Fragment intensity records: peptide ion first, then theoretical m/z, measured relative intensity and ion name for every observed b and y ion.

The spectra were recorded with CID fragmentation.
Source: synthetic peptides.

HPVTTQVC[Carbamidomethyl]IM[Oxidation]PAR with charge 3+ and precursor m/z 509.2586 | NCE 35
172.108(16) <y(3)^2+>, 175.119(47) <y(1)>, 218.121(7) <b(4)^2+>, 235.119(38) <b(2)>, 245.626(85) <y(4)^2+>, 246.156(85) <y(2)>,
268.645(5) <b(5)^2+>, 302.168(159) <y(5)^2+>, 332.674(110) <b(6)^2+>, 334.187(14) <b(3)>, 343.209(637) <y(3)>, 382.183(876) <y(6)^2+>,
382.208(876) <b(7)^2+>, 431.717(411) <y(7)^2+>, 435.235(37) <b(4)>, 462.224(541) <b(8)^2+>, 490.244(950) <y(4)>, 495.747(57) <y(8)^2+>,
518.766(206) <b(9)^2+>, 536.283(56) <b(5)>, 546.270(9) <y(9)^2+>, 592.284(884) <b(10)^2+>, 596.794(18) <y(10)^2+>, 603.328(608) <y(5)>,
640.810(15) <b(11)^2+>, 646.328(59) <y(11)^2+>, 664.341(609) <b(6)>, 676.328(157) <b(12)^2+>, 694.855(18) <y(12)^2+>, 763.359(1000) <y(6)>,
763.410(1000) <b(7)>, 862.427(146) <y(7)>, 923.440(101) <b(8)>, 990.486(1) <y(8)>, 1036.524(58) <b(9)>, 1183.560(5) <b(10)>

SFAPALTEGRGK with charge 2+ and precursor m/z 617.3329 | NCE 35
204.134(5) <y(2)>, 235.108(95) <b(2)>, 306.145(48) <b(3)>, 324.177(2) <y(6)^2+>, 360.235(6) <y(3)>, 380.719(18) <y(7)^2+>,
403.198(8) <b(4)>, 416.238(19) <y(8)^2+>, 417.257(76) <y(4)>, 464.764(1000) <y(9)^2+>, 474.235(19) <b(5)>, 500.283(485) <y(10)^2+>,
515.769(2) <b(10)^2+>, 544.280(3) <b(11)^2+>, 546.299(75) <y(5)>, 573.817(21) <y(11)^2+>, 587.319(36) <b(6)>, 647.347(236) <y(6)>,
688.366(8) <b(7)>, 760.431(135) <y(7)>, 817.409(10) <b(8)>, 831.468(69) <y(8)>, 874.430(2) <b(9)>, 928.521(355) <y(9)>,
999.558(59) <y(10)>, 1030.532(15) <b(10)>, 1087.553(10) <b(11)>, 1146.627(1) <y(11)>

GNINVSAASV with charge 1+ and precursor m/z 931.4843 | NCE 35
276.155(2) <y(3)>, 285.156(2) <b(3)>, 347.193(6) <y(4)>, 399.199(12) <b(4)>, 434.225(29) <y(5)>, 498.267(264) <b(5)>,
533.293(75) <y(6)>, 585.299(111) <b(6)>, 647.336(64) <y(7)>, 656.336(354) <b(7)>, 727.373(1000) <b(8)>, 760.420(43) <y(8)>,
814.405(964) <b(9)>

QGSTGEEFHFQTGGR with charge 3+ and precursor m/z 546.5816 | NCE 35
175.119(6) <y(1)>, 186.087(10) <b(2)>, 195.608(2) <y(4)^2+>, 232.140(4) <y(2)>, 273.119(9) <b(3)>, 289.162(38) <y(3)>,
333.172(23) <y(6)^2+>, 374.167(11) <b(4)>, 390.210(106) <y(4)>, 401.701(204) <y(7)^2+>, 475.236(483) <y(8)^2+>, 487.204(8) <b(9)^2+>,
518.268(118) <y(5)>, 539.757(182) <y(9)^2+>, 560.231(10) <b(6)>, 560.738(5) <b(10)^2+>, 604.278(266) <y(10)^2+>, 624.768(19) <b(11)^2+>,
632.789(1000) <y(11)^2+>, 665.337(170) <y(6)>, 675.291(7) <b(12)^2+>, 683.313(171) <y(12)^2+>, 689.274(60) <b(7)>, 703.802(26) <b(13)^2+>,
726.829(146) <y(13)^2+>, 732.313(10) <b(14)^2+>, 755.339(82) <y(14)^2+>, 802.395(31) <y(7)>, 836.342(4) <b(8)>, 949.464(4) <y(8)>,
973.401(1) <b(9)>, 1078.506(3) <y(9)>, 1207.549(1) <y(10)>

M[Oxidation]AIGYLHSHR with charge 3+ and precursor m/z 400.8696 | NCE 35
175.119(66) <y(1)>, 200.109(10) <y(3)^2+>, 219.080(141) <b(2)>, 268.638(48) <y(4)^2+>, 312.178(15) <y(2)>, 325.180(55) <y(5)^2+>,
332.164(133) <b(3)>, 389.185(205) <b(4)>, 399.210(1) <y(3)>, 406.712(16) <y(6)^2+>, 435.222(927) <y(7)^2+>, 445.215(12) <b(8)^2+>,
491.764(1000) <y(8)^2+>, 513.745(39) <b(9)^2+>, 527.283(246) <y(9)^2+>, 536.269(40) <y(4)>, 552.249(18) <b(5)>, 649.353(2) <y(5)>,
665.333(12) <b(6)>, 802.392(1) <b(7)>, 812.416(1) <y(6)>

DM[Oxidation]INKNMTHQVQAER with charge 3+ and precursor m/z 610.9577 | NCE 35
175.119(31) <y(1)>, 188.103(2) <y(3)^2+>, 252.132(7) <y(4)^2+>, 263.070(97) <b(2)>, 301.666(14) <y(5)^2+>, 304.162(50) <y(2)>,
375.199(71) <y(3)>, 376.154(47) <b(3)>, 432.191(37) <b(7)^2+>, 434.225(158) <y(7)^2+>, 482.715(53) <b(8)^2+>, 484.749(77) <y(8)^2+>,
490.197(58) <b(4)>, 503.257(232) <y(4)>, 550.269(118) <y(9)^2+>, 551.244(342) <b(9)^2+>, 602.326(1000) <y(5)>, 607.291(1) <y(10)^2+>,
615.274(29) <b(10)^2+>, 618.292(56) <b(5)>, 664.808(130) <b(11)^2+>, 671.338(142) <y(11)^2+>, 728.360(499) <y(12)^2+>, 728.837(499) <b(12)^2+>,
730.384(390) <y(6)>, 732.334(71) <b(6)>, 764.356(57) <b(13)^2+>, 784.902(472) <y(13)^2+>, 828.877(181) <b(14)^2+>, 858.419(16) <y(14)^2+>,
863.375(60) <b(7)>, 867.443(120) <y(7)>, 964.423(74) <b(8)>, 968.491(64) <y(8)>, 1099.531(7) <y(9)>, 1101.482(38) <b(9)>,
1213.574(12) <y(10)>, 1328.609(2) <b(11)>

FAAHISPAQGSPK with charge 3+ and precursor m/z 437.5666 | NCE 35
147.113(14) <y(1)>, 166.102(2) <y(3)^2+>, 214.108(5) <b(4)^2+>, 219.113(176) <b(2)>, 244.166(54) <y(2)>, 258.642(136) <y(5)^2+>,
270.650(34) <b(5)^2+>, 290.150(8) <b(3)>, 294.161(3) <y(6)^2+>, 314.166(472) <b(6)^2+>, 331.198(62) <y(3)>, 342.687(875) <y(7)^2+>,
362.692(454) <b(7)^2+>, 386.203(170) <y(8)^2+>, 388.219(644) <y(4)>, 398.211(715) <b(8)^2+>, 427.209(156) <b(4)>, 442.745(12) <y(9)^2+>,
462.240(416) <b(9)^2+>, 490.751(43) <b(10)^2+>, 511.275(32) <y(10)^2+>, 516.278(1000) <y(5)>, 534.267(27) <b(11)^2+>, 540.293(114) <b(5)>,
546.793(630) <y(11)^2+>, 582.312(438) <y(12)^2+>, 582.793(438) <b(12)^2+>, 587.315(156) <y(6)>, 627.325(496) <b(6)>, 684.367(445) <y(7)>,
724.378(14) <b(7)>, 771.400(76) <y(8)>, 795.415(198) <b(8)>, 884.484(22) <y(9)>, 923.473(2) <b(9)>, 980.495(1) <b(10)>,
1067.527(1) <b(11)>

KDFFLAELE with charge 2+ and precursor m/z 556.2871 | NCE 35
244.129(17) <b(2)>, 261.145(476) <y(2)>, 326.179(5) <b(5)^2+>, 361.697(5) <b(6)^2+>, 390.187(205) <y(3)>, 391.198(104) <b(3)>,
426.219(86) <b(7)^2+>, 461.224(511) <y(4)>, 482.761(285) <b(8)^2+>, 538.266(232) <b(4)>, 574.308(151) <y(5)>, 651.350(774) <b(5)>,
721.377(78) <y(6)>, 722.387(586) <b(6)>, 851.430(1000) <b(7)>, 868.445(17) <y(7)>, 964.514(790) <b(8)>, 983.472(5) <y(8)>

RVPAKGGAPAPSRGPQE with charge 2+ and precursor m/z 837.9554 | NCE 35
256.177(34) <b(2)>, 276.119(10) <y(2)>, 353.230(7) <b(3)>, 373.172(40) <y(3)>, 424.267(45) <b(4)>, 430.193(82) <y(4)>,
501.796(15) <b(11)^2+>, 552.362(213) <b(5)>, 562.278(9) <y(12)^2+>, 586.294(46) <y(5)>, 609.383(146) <b(6)>, 623.362(604) <b(13)^2+>,
626.326(110) <y(13)^2+>, 651.873(225) <b(14)^2+>, 661.844(59) <y(14)^2+>, 666.405(95) <b(7)>, 673.326(25) <y(6)>, 700.399(188) <b(15)^2+>,
710.371(354) <y(15)^2+>, 737.442(381) <b(8)>, 759.905(234) <y(16)^2+>, 764.429(1000) <b(16)^2+>, 770.379(301) <y(7)>, 905.532(557) <b(10)>,
938.469(565) <y(9)>, 1002.584(19) <b(11)>, 1009.506(97) <y(10)>, 1066.528(183) <y(11)>, 1089.616(61) <b(12)>, 1123.549(352) <y(12)>,
1245.717(35) <b(13)>, 1251.644(76) <y(13)>, 1322.681(21) <y(14)>, 1419.734(738) <y(15)>, 1518.802(144) <y(16)>

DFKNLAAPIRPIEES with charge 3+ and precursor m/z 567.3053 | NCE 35
196.102(1) <b(3)^2+>, 235.092(39) <y(2)>, 253.124(4) <b(4)^2+>, 263.103(8) <b(2)>, 309.666(8) <b(5)^2+>, 345.184(62) <b(6)^2+>,
364.135(23) <y(3)>, 365.690(10) <y(6)^2+>, 380.703(179) <b(7)^2+>, 391.198(6) <b(3)>, 422.232(5) <y(7)^2+>, 429.229(23) <b(8)^2+>,
470.759(449) <y(8)^2+>, 477.219(11) <y(4)>, 485.771(53) <b(9)^2+>, 505.241(53) <b(4)>, 506.277(105) <y(9)^2+>, 541.796(27) <y(10)^2+>,
563.822(1) <b(10)^2+>, 574.272(36) <y(5)>, 598.338(7) <y(11)^2+>, 612.348(6) <b(11)^2+>, 618.325(28) <b(5)>, 655.359(13) <y(12)^2+>,
668.890(211) <b(12)^2+>, 689.362(115) <b(6)>, 719.407(24) <y(13)^2+>, 730.373(30) <y(6)>, 733.412(607) <b(13)^2+>, 760.399(346) <b(7)>,
797.933(1000) <b(14)^2+>, 843.457(13) <y(7)>, 857.452(4) <b(8)>, 940.510(133) <y(8)>, 970.536(4) <b(9)>, 1011.547(14) <y(9)>,
1082.584(1) <y(10)>, 1126.637(1) <b(10)>

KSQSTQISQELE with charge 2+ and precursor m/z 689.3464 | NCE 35
216.134(47) <b(2)>, 261.145(157) <y(2)>, 344.193(50) <b(3)>, 387.211(4) <b(7)^2+>, 390.187(75) <y(3)>, 430.727(31) <b(8)^2+>,
431.225(46) <b(4)>, 518.246(95) <y(4)>, 532.273(171) <b(5)>, 559.278(744) <b(10)^2+>, 605.278(475) <y(5)>, 615.820(1000) <b(11)^2+>,
660.331(213) <b(6)>, 718.362(144) <y(6)>, 773.415(994) <b(7)>, 846.420(106) <y(7)>, 860.447(205) <b(8)>, 947.468(49) <y(8)>,
988.506(244) <b(9)>, 1034.500(52) <y(9)>, 1117.548(421) <b(10)>, 1162.559(17) <y(10)>, 1230.632(62) <b(11)>, 1249.591(2) <y(11)>

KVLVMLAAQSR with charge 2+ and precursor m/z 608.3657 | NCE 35
175.119(53) <y(1)>, 228.171(58) <b(2)>, 262.151(90) <y(2)>, 286.185(20) <b(5)^2+>, 323.188(79) <y(6)^2+>, 341.255(117) <b(3)>,
378.246(7) <b(7)^2+>, 390.210(130) <y(3)>, 438.242(41) <y(8)^2+>, 440.323(293) <b(4)>, 461.247(475) <y(4)>, 521.310(59) <b(10)^2+>,
532.284(708) <y(5)>, 544.318(107) <y(10)^2+>, 571.364(262) <b(5)>, 645.368(581) <y(6)>, 684.448(354) <b(6)>, 755.485(283) <b(7)>,
776.408(1000) <y(7)>, 826.522(142) <b(8)>, 875.477(614) <y(8)>, 954.581(155) <b(9)>, 988.561(902) <y(9)>, 1041.613(89) <b(10)>,
1087.629(451) <y(10)>

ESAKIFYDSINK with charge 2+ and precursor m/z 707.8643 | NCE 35
261.156(127) <y(2)>, 288.119(19) <b(3)>, 374.240(14) <y(3)>, 416.214(83) <b(4)>, 443.719(7) <y(7)^2+>, 461.272(594) <y(4)>,
500.261(9) <y(8)^2+>, 521.248(3) <b(9)^2+>, 529.298(243) <b(5)>, 564.308(149) <y(9)^2+>, 576.299(156) <y(5)>, 577.790(27) <b(10)^2+>,
599.827(148) <y(10)^2+>, 634.812(41) <b(11)^2+>, 643.343(218) <y(11)^2+>, 676.366(152) <b(6)>, 739.362(266) <y(6)>, 839.430(35) <b(7)>,
886.430(1000) <y(7)>, 954.457(332) <b(8)>, 999.515(673) <y(8)>, 1041.489(28) <b(9)>, 1127.609(73) <y(9)>, 1154.573(79) <b(10)>,
1198.647(17) <y(10)>, 1268.616(71) <b(11)>, 1285.679(6) <y(11)>

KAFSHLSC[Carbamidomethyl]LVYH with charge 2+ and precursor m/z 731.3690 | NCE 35
319.140(415) <y(2)>, 342.695(4) <b(6)^2+>, 347.208(28) <b(3)>, 386.211(1) <b(7)^2+>, 389.681(1) <y(6)^2+>, 418.208(86) <y(3)>,
434.240(24) <b(4)>, 446.223(2) <y(7)^2+>, 466.226(21) <b(8)^2+>, 514.753(70) <y(8)^2+>, 522.768(96) <b(9)^2+>, 531.293(50) <y(4)>,
558.269(76) <y(9)^2+>, 571.299(132) <b(5)>, 572.303(203) <b(10)^2+>, 631.803(221) <y(10)^2+>, 653.834(188) <b(11)^2+>, 667.322(473) <y(11)^2+>,
684.383(257) <b(6)>, 691.323(103) <y(5)>, 771.415(68) <b(7)>, 778.355(370) <y(6)>, 891.439(223) <y(7)>, 931.445(52) <b(8)>,
1028.498(178) <y(8)>, 1044.530(180) <b(9)>, 1115.530(175) <y(9)>, 1143.598(1000) <b(10)>, 1262.599(58) <y(10)>, 1306.661(932) <b(11)>,
1333.636(27) <y(11)>